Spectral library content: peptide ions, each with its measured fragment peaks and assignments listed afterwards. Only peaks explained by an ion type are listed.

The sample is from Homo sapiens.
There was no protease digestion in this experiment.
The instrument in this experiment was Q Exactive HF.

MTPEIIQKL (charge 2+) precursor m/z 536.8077
84.045 2% "immonium E-H2O"
84.082 4% "immonium K-NH3"
86.097 20% "immonium L/I"
102.056 2% "immonium E"
104.054 9% "immonium M"
132.102 4% "y1"
199.108 6% "internal TP"
205.101 22% "a2"
227.103 16% "internal PE"
233.096 13% "b2"
242.150 3% "internal IQ"
242.187 2% "y2-H2O"
243.135 2% "internal EI"
257.161 3% "internal QK"
260.198 9% "y2"
340.187 16% "internal PEI"
355.235 2% "internal IIQ"
370.246 4% "y3-H2O"
371.229 3% "y3-NH3"
388.256 4% "y3"
411.759 1% "y7-H2O(2+)"
453.271 7% "internal PEII"
501.341 8% "y4"
581.331 9% "internal PEIIQ"
614.425 13% "y5"
709.427 7% "internal PEIIQK"
743.468 8% "y6"
813.424 1% "b7"
823.495 5% "y7-NH3"
840.521 100% "y7"
Estimated confidence: firm

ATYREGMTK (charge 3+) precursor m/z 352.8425
74.061 27% "y1(2+)"
84.045 10% "immonium E-H2O"
84.081 41% "immonium K-NH3"
101.108 3% "immonium K"
102.055 3% "immonium E"
104.053 7% "immonium M"
129.102 51% "y1-H2O"
130.087 35% "y1-NH3"
136.076 18% "immonium Y"
145.097 30% "a2"
147.113 34% "y1"
173.092 17% "b2"
230.150 5% "y2-H2O"
248.161 19% "y2"
361.187 3% "y6(2+)"
379.201 3% "y3"
421.219 5% "internal TYR"
436.223 5% "y4"
506.237 5% "internal YREG"
721.371 2% "y6"
866.419 10% "y7-H2O"
884.430 100% "y7"
967.467 15% "y8-H2O"
985.477 87% "y8"
Estimated confidence: firm

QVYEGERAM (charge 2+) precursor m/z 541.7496
84.045 12% "immonium E-H2O"
101.072 9% "a1"
104.053 6% "immonium M"
136.076 67% "immonium Y"
150.058 7% "y1"
200.140 30% "a2"
210.124 12% "b2-H2O"
228.135 12% "b2"
374.171 4% "b3-NH3"
377.197 5% "y3"
563.262 65% "y5"
674.294 11% "y6-H2O"
692.306 37% "y6"
855.368 100% "y7"
Estimated confidence: firm

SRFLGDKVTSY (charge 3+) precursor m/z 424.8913
101.108 5% "immonium K"
120.081 13% "immonium F"
136.076 100% "immonium Y"
182.081 61% "y1"
227.115 8% "b2-NH3"
244.141 7% "b2"
391.209 25% "b3"
476.300 16% "a4"
504.294 10% "b4"
676.344 50% "b6"
804.441 13% "b7"
885.497 60% "b8-H2O"
Estimated confidence: firm

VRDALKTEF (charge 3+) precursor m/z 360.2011
84.045 7% "immonium E-H2O"
84.082 29% "immonium K-NH3"
86.097 95% "immonium L/I"
120.081 100% "immonium F"
166.087 31% "y1"
186.106 8% "b3(2+)"
203.103 10% "internal TE-CO"
231.098 7% "internal TE"
239.150 9% "b2-NH3"
277.119 4% "y2-H2O"
371.204 32% "b3"
383.732 3% "b7-H2O(2+)"
392.738 9% "b7(2+)"
414.247 12% "a4"
442.241 43% "b4"
457.258 10% "b8(2+)"
506.260 3% "y4-H2O"
524.271 9% "y4"
527.329 9% "a5"
555.326 36% "b5"
683.420 15% "b6"
Estimated confidence: firm

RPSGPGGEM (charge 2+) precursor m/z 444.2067
70.066 100% "immonium P"
84.045 14% "immonium E-H2O"
102.056 36% "immonium E"
104.053 36% "immonium M"
150.059 88% "y1"
254.162 19% "b2"
261.091 16% "y2-H2O"
305.159 9% "b7(2+)"
398.216 16% "b4"
552.289 15% "b6"
609.311 35% "b7"
710.355 16% "a8"
738.356 33% "b8"
Estimated confidence: firm